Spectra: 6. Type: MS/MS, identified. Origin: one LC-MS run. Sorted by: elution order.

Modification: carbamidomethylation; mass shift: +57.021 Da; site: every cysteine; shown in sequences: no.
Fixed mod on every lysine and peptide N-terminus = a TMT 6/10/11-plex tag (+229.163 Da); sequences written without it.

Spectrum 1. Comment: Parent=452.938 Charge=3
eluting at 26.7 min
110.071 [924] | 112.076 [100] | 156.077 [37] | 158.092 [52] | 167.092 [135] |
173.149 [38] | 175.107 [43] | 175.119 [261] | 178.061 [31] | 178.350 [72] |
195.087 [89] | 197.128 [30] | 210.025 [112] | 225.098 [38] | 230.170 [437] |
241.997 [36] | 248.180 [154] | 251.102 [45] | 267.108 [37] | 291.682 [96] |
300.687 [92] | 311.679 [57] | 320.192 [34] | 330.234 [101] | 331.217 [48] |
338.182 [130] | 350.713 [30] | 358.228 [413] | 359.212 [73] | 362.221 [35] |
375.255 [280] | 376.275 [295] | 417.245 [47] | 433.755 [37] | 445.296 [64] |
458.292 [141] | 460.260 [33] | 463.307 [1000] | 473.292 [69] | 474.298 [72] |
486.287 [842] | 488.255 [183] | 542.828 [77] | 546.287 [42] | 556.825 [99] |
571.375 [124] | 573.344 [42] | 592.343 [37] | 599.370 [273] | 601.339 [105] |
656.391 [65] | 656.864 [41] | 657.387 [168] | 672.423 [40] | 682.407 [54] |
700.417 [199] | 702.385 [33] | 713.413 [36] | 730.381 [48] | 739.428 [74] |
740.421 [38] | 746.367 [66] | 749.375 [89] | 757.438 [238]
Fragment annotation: 376.275 -> y1, 463.307 -> y2, 300.687 -> y3²⁺, 657.387 -> y4, 358.228 -> b1, 486.287 -> b2, 599.370 -> b3, 700.417 -> b4, 757.438 -> b5, 445.296 -> y2-H2O, 291.682 -> y3-H2O²⁺, 320.192 -> y4-H2O²⁺, 682.407 -> b4-H2O, 739.428 -> b5-H2O, 330.234 -> a1, 458.292 -> a2, 571.375 -> a3, 672.423 -> a4, 167.092 -> int(GH-CO), 195.087 -> int(GH), 225.098 -> int(HS), 110.071 -> imm. H, 230.170 -> tag ion
Call: QQLTGHSK
How sure: confident, 99%
Explained intensity: 66%
Backbone bonds with an ion: 7 of 7
Order not shown by the fragments: none

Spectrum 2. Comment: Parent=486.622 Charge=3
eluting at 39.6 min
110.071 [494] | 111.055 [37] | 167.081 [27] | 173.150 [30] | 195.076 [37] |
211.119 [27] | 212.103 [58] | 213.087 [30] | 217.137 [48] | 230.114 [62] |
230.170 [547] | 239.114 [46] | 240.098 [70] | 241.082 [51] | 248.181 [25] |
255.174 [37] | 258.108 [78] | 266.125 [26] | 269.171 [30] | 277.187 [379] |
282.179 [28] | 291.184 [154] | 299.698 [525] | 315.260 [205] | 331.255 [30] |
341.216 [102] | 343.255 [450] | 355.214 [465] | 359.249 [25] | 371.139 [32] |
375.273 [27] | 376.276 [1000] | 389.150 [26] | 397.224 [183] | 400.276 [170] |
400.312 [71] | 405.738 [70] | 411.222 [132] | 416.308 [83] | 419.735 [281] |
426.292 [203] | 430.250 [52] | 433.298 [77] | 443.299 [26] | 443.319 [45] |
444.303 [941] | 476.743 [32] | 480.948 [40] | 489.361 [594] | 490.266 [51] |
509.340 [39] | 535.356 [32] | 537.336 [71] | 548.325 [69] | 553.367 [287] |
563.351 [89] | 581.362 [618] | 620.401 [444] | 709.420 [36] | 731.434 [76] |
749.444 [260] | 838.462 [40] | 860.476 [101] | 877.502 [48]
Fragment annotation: 376.276 -> y1, 489.361 -> y2, 620.401 -> y3, 749.444 -> y4, 877.502 -> y5, 343.255 -> b1, 444.303 -> b2, 581.362 -> b3, 291.184 -> b3²⁺, 709.420 -> b4, 355.214 -> b4²⁺, 838.462 -> b5, 419.735 -> b5²⁺, 359.249 -> y1-NH3, 731.434 -> y4-H2O, 860.476 -> y5-NH3, 430.250 -> y5-H2O²⁺, 426.292 -> b2-H2O, 563.351 -> b3-H2O, 282.179 -> b3-H2O²⁺, 411.222 -> b5-NH3²⁺, 476.743 -> b6-NH3²⁺, 315.260 -> a1, 416.308 -> a2, 553.367 -> a3, 480.948 -> prec-NH3³⁺, 211.119 -> int(TH-CO), 230.114 -> int(QE-CO), 239.114 -> int(TH), 240.098 -> int(QE-H2O), 258.108 -> int(QE), 266.125 -> int(HQ), 371.139 -> int(QEM-H2O), 389.150 -> int(QEM), 110.071 -> imm. H, 230.170 -> tag ion
Call: ITHQEMIK
How sure: confident, 99%
Explained intensity: 77%
Backbone bonds with an ion: 7 of 7
Order not shown by the fragments: none

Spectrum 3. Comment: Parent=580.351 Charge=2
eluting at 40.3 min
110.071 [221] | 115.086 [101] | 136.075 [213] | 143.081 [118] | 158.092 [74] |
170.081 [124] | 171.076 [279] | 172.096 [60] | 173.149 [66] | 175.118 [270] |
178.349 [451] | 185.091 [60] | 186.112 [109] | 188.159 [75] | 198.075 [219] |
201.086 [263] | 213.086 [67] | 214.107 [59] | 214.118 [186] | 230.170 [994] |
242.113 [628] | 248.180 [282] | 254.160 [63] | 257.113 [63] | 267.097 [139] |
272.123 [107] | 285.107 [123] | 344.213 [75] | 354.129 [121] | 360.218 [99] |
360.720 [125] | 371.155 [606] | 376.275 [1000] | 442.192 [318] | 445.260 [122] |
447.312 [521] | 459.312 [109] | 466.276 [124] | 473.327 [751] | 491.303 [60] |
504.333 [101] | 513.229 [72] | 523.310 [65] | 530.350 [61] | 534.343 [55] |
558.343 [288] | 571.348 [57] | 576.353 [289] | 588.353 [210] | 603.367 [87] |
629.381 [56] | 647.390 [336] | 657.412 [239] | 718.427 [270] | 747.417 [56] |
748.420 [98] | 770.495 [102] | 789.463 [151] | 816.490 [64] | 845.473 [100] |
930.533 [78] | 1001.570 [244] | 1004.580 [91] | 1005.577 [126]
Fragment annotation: 175.118 -> y1, 816.490 -> y7, 344.213 -> b1, 445.260 -> b2, 558.343 -> b3, 657.412 -> b4, 770.495 -> b5, 158.092 -> y1-NH3, 530.350 -> a3, 571.348 -> prec-H2O²⁺, 230.170 -> tag ion
Call: NTLVLQSR
How sure: probable, 90%
Explained intensity: 18%
Backbone bonds with an ion: 6 of 7
Protein match: AP-5 complex subunit beta-1 (AP5B1, Q2VPB7)
Residues: 195-202
Order not shown by the fragments: Q6-S7

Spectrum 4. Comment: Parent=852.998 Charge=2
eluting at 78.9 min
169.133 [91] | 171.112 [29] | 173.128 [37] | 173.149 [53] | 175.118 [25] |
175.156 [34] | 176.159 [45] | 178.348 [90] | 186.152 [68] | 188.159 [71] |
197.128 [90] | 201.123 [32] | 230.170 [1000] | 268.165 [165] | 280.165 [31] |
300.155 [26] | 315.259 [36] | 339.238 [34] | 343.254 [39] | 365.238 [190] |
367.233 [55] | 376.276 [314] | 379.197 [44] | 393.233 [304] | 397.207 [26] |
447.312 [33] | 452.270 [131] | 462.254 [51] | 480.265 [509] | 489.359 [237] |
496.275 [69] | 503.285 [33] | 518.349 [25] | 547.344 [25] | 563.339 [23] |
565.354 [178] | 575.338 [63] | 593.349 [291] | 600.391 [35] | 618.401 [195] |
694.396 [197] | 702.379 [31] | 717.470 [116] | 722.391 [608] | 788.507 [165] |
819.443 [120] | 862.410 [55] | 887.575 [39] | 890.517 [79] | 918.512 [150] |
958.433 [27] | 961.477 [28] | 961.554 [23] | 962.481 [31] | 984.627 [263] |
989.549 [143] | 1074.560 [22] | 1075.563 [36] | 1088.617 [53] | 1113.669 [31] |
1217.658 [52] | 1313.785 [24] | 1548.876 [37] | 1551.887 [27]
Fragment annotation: 376.276 -> y1, 447.312 -> y2, 518.349 -> y3, 343.254 -> b1, 503.285 -> b2, 702.379 -> b5, 862.410 -> b6, 961.477 -> b7, 1074.560 -> b8, 593.349 -> y10-NH3²⁺, 315.259 -> a1, 230.170 -> tag ion, 962.481 -> b7 iso1
Call: LCAGACVLLAAK
How sure: probable, 90%
Explained intensity: 27%
Backbone bonds with an ion: 9 of 11
Order not shown by the fragments: A3-A5
Probably co-isolated: YSLEPVAVELK, 2+, precursor 853.51. Ions: 480.265 -> b2, 489.359 -> y2, 618.401 -> y3, 717.470 -> y4, 722.391 -> b4, 788.507 -> y5, 819.443 -> b5, 887.575 -> y6, 918.512 -> b6, 984.627 -> y7, 989.549 -> b7, 1088.617 -> b8, 1113.669 -> y8, 1217.658 -> b9, 1313.785 -> y10

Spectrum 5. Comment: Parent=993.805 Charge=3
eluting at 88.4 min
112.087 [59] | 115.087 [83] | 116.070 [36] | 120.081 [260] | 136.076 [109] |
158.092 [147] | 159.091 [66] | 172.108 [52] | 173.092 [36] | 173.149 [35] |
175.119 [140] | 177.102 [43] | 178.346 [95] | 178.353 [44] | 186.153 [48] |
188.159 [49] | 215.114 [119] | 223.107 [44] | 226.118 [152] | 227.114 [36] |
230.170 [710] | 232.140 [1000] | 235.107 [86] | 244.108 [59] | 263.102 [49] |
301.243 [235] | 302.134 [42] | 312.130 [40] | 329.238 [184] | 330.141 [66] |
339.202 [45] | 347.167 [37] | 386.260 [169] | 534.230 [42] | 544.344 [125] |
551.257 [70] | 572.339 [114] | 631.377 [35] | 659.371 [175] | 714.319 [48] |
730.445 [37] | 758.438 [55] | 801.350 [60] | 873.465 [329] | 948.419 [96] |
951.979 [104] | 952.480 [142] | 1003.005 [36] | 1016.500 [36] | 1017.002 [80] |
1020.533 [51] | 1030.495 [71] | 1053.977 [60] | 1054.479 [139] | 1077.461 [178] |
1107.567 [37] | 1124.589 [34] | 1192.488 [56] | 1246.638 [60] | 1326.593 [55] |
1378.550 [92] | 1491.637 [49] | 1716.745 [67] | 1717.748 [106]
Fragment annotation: 175.119 -> y1, 232.140 -> y2, 347.167 -> y3, 551.257 -> y5, 714.319 -> y6, 801.350 -> y7, 948.419 -> y8, 1077.461 -> y9, 1192.488 -> y10, 1378.550 -> y12, 1491.637 -> y13, 1716.745 -> y15, 1053.977 -> y18²⁺, 329.238 -> b1, 386.260 -> b2, 572.339 -> b3, 659.371 -> b4, 758.438 -> b5, 873.465 -> b6, 1020.533 -> b7, 1107.567 -> b8, 951.979 -> b15²⁺, 1016.500 -> b16²⁺, 158.092 -> y1-NH3, 215.114 -> y2-NH3, 330.141 -> y3-NH3, 534.230 -> y5-NH3, 1246.638 -> b9-NH3, 301.243 -> a1, 544.344 -> a3, 631.377 -> a4, 730.445 -> a5, 226.118 -> int(PQ), 235.107 -> int(FS), 244.108 -> int(GW), 263.102 -> int(DF), 302.134 -> int(SVD), 339.202 -> int(PQL), 112.087 -> imm. R-NH3, 120.081 -> imm. F, 136.076 -> imm. Y, 159.091 -> imm. W, 230.170 -> tag ion, 952.480 -> b15²⁺ iso1, 1017.002 -> b16²⁺ iso1, 1054.479 -> y18²⁺ iso1, 1717.748 -> y15 iso1
Call: VGWSVDFSRPQLGEDEFSYGFDGR
How sure: confident, 99%
Explained intensity: 88%
Backbone bonds with an ion: 20 of 23
Protein match: Heterogeneous nuclear ribonucleoprotein U-like protein 2 (HNRNPUL2, Q1KMD3)
Residues: 316-339
Order not shown by the fragments: P10-Q11, G13-E14, G20-F21

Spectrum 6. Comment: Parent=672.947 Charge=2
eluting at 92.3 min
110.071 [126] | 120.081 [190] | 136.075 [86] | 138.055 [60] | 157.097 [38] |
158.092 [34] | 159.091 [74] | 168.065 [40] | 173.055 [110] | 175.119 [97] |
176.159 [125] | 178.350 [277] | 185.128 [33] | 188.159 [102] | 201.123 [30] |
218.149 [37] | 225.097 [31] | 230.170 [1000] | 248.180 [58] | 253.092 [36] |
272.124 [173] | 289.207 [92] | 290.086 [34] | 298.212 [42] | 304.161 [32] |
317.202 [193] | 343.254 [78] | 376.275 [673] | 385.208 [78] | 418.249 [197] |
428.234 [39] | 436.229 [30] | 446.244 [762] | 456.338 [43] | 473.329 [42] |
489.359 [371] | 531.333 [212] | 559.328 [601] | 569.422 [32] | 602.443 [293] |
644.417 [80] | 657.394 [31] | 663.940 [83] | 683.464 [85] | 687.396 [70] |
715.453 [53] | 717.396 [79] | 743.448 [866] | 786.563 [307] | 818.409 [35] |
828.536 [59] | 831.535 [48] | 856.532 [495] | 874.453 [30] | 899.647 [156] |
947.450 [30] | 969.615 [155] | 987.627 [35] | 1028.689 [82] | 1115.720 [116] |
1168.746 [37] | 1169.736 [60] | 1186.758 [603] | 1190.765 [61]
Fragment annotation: 376.275 -> y1, 489.359 -> y2, 602.443 -> y3, 786.563 -> y5, 899.647 -> y6, 1028.689 -> y7, 317.202 -> b1, 446.244 -> b2, 559.328 -> b3, 743.448 -> b5, 856.532 -> b6, 969.615 -> b7, 428.234 -> b2-H2O, 289.207 -> a1, 418.249 -> a2, 531.333 -> a3, 715.453 -> a5, 828.536 -> a6, 663.940 -> prec-H2O²⁺, 185.128 -> int(LA), 298.212 -> int(ILA), 230.170 -> tag ion
Call: SEILALLK
How sure: confident, 99%
Explained intensity: 66%
Backbone bonds with an ion: 6 of 7
Order not shown by the fragments: L4-A5

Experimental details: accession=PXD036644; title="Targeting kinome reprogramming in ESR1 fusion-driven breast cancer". Species listed for the study: Homo sapiens and Mus musculus. The sample: material: patient-derived xenograft tumor; clinical group: ER-positive breast cancer; fraction: 04. The proteins were cleaved with trypsin. For these measurements the instrument was LTQ Orbitrap and fragmentation was done by HCD.